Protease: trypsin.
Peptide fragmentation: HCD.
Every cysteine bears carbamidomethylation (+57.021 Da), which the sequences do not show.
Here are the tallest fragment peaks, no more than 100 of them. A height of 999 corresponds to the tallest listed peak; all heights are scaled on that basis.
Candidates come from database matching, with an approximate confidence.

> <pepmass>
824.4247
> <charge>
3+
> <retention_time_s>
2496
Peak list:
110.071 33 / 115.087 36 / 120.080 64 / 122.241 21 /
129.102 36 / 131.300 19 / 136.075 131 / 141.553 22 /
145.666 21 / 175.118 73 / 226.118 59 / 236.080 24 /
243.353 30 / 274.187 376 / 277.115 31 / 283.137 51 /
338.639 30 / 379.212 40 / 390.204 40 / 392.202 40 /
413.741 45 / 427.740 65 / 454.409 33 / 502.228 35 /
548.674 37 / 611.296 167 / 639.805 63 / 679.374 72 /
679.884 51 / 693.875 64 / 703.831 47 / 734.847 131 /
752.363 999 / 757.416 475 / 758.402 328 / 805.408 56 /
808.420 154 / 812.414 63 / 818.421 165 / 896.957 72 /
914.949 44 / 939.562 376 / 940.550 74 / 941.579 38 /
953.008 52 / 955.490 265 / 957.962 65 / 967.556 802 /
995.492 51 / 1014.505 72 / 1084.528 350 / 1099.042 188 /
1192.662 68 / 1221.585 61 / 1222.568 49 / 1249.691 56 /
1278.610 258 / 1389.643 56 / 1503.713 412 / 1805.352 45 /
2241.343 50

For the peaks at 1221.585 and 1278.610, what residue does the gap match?
A gap of 57.025 fits glycine (G), residue mass 57.021.

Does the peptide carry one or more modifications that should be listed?
Yes. Mods: acetylation on the N-terminus.

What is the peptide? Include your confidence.
(ac)-SKSVLSGGPLPQGHEFELYEVR
Probability correct: 99%
Next best: none in contention

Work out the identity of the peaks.
110.07 [H immonium] | 120.08 [F immonium] | 136.08 [Y immonium] | 175.12 [y(1)] | 226.12 [PQ internal] | 274.19 [y(2)] | 283.14 [PQG internal] | 390.20 [FEL internal] | 611.30 [y(9)++] | 639.81 [y(10)++] | 679.37 [y(5)] | 703.83 [y(11)++] | 752.36 [y(12)++] | 758.40 [b(8)] | 808.42 [y(6)] | 818.42 [prec-H2O+++] | 896.96 [b(17)++] | 955.49 [y(7)] | 957.96 [y(17)++] | 1014.51 [y(18)++] | 1084.53 [y(8)] | 1099.04 [y(20)-NH3++] | 1221.59 [y(9)] | 1278.61 [y(10)] | 1389.64 [y(11)-NH3] | 1503.71 [y(12)]

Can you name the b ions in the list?
b8 and b17.